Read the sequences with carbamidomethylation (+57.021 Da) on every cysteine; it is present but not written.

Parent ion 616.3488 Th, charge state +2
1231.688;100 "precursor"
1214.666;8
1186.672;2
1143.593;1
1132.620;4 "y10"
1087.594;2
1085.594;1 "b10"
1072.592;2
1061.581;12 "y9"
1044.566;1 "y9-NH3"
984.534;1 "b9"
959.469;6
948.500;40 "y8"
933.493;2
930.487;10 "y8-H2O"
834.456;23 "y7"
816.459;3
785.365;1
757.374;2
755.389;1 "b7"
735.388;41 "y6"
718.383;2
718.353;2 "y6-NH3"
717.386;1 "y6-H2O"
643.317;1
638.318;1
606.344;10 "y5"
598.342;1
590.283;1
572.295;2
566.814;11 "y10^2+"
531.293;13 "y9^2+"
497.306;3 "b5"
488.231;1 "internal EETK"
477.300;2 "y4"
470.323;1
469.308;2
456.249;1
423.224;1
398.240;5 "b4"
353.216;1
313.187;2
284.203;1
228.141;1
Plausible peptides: {"VAINVEETKTK": "99%"}
Chemical formula: C53H94N14O19
Theoretical neutral mass: 1230.6820 Da
Explained intensity: 85%
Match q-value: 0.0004
Order not fixed by the main ion series: T8-K9

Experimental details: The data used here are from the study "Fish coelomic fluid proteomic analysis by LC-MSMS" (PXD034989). The sample: organism: Oncorhynchus mykiss. Proteolysis was carried out with trypsin. Measurements were performed with timsTOF Pro as the instrument.